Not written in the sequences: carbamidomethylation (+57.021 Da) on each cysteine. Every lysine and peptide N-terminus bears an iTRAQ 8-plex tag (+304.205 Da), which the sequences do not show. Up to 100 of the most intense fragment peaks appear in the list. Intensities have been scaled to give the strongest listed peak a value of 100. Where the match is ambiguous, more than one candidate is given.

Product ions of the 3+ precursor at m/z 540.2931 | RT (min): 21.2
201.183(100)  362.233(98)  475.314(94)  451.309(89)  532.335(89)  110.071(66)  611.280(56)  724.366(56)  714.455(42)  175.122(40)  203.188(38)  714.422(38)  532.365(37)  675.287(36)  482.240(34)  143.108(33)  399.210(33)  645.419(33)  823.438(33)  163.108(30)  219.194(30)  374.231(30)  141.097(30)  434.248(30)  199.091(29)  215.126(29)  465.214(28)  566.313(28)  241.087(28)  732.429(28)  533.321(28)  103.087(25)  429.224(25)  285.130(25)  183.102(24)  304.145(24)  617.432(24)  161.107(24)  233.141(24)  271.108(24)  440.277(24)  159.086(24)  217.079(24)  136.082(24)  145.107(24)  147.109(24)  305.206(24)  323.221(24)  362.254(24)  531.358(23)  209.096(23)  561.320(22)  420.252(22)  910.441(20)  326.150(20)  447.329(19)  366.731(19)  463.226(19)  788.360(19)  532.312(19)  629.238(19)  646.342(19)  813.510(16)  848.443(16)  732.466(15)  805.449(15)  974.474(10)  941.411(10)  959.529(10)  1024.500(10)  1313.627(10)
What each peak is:
175.122  y1
399.210  y3
675.287  y5
788.360  y6
974.474  y8
362.233  b1
475.314  b2
532.335  b3
645.419  b4
732.466  b5
724.366  y6-CH4SO
823.438  y7-CH4SO
714.455  b5-H2O
813.510  b6-H2O
447.329  a2
110.071  imm. H
First choice: GLGISVLEM[Oxidation]SHR
Probability correct: 0.99
Formula: C62[13C]7H119N20[15N]O21S; Theoretical neutral mass: 1617.8815 Da; Error: -14.8 ppm; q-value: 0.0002; Observed mass: 1617.857 Da; Order not shown by the fragments: E8-M9, S10-H11

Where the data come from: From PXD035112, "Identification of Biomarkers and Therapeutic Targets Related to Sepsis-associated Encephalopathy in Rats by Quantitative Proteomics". The sample derives from Rattus norvegicus. Sample details: strain: Sprague-Dawley; material: whole brain tissue; time: 24 h after surgery; mixed groups: cecal ligation and puncture sepsis and sham surgery. The protease here was trypsin. The experiment used TripleTOF 5600 as its mass spectrometer.